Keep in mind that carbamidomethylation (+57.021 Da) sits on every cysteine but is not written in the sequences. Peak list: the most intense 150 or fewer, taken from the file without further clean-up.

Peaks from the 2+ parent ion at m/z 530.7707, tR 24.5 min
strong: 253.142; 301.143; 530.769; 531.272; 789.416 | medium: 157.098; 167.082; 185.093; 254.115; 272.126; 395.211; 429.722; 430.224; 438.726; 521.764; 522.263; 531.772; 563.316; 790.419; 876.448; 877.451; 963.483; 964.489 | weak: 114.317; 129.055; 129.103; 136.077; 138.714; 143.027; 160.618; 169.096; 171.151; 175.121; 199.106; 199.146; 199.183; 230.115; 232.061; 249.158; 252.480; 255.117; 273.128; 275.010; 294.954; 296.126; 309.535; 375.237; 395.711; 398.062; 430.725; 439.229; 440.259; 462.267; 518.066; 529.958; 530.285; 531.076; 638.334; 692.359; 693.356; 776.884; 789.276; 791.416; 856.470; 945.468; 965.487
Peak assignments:
175.121  y1 +R
375.237  y3 +LS
462.267  y4 +S
563.316  y5 +T
692.359  y6 +E
789.416  y7 +P
395.211  y7++
876.448  y8 +S
438.726  y8++
963.483  y9 +S
185.093  b2 +PS
272.126  b3 +S
429.722  y8-H2O++
945.468  y9-H2O
167.082  b2-H2O
254.115  b3-H2O
157.098  a2
521.764  precursor-H2O++
522.263  precursor-NH3++
530.769  precursor++
255.117  b3-H2O isotope
273.128  b3 isotope
395.711  y7++ isotope
430.224  y8-H2O++ isotope
430.725  y8-H2O++ 2nd isotope
439.229  y8++ isotope
531.272  precursor++ isotope
531.772  precursor++ 2nd isotope
790.419  y7 isotope
791.416  y7 2nd isotope
877.451  y8 isotope
964.489  y9 isotope
965.487  y9 2nd isotope
Candidate peptides: {"PSSPETSLSR": "high"}
PTMs: none; Calculated monoisotopic mass: 1059.5197 Da; Intensity explained: 76%; Cleavages seen: 8 of 9; Protein match: SHC-transforming protein 4 (SHC4, Q6S5L8); Protein positions: 130-139; Organism: Homo sapiens; Measured neutral mass: 1059.527 Da; Order not shown by the fragments: L8-S9

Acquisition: Derived from Homo sapiens. The fragmentation method was HCD.